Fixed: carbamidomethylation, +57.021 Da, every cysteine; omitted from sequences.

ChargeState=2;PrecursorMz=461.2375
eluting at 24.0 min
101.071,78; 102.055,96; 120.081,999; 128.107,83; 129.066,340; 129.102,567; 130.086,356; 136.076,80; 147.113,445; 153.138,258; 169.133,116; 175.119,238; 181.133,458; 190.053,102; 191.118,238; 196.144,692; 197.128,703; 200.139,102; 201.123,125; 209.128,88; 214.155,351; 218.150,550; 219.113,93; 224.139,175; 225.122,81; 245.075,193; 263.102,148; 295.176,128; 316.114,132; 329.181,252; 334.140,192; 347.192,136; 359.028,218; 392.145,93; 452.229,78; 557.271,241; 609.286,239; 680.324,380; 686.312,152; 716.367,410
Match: QIAFDEAK
Confidence: 99%
Modified residues: none
Molecular formula: C41H64N10O14
Precursor error: +0.1 ppm
Matched intensity: 64%
Cleavages seen: 5 of 7
Taxon: Phaeodactylum tricornutum
Neutral mass: 920.460 Da
Fragment matches: a1 (101.071); imm. E (102.055); imm. F (120.081); y1-H2O (129.102); y1-NH3 (130.086); y1 (147.113); int. AF-CO (191.118); y2-H2O (200.139); y2-NH3 (201.123); a2 (214.155); y2 (218.150); int. AF (219.113); b2-H2O (224.139); b2-NH3 (225.122); int. DE (245.075); int. FD (263.102); b3-H2O (295.176); int. DEA (316.114); y3-H2O (329.181); int. AFD (334.140); y3 (347.192); int. FDE (392.145); prec-H2O²⁺ (452.229); b5-H2O (557.271); y5 (609.286); y6 (680.324); b6-H2O (686.312)

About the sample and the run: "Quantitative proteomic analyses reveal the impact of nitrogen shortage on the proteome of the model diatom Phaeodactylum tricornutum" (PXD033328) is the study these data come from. The sample comes from Phaeodactylum tricornutum. Sample conditions: strain: Pt1 CCMP2561; material: cells; time: 7 days. Digestion: trypsin. Mass spectrometer: Q Exactive HF. Fragmentation method: HCD.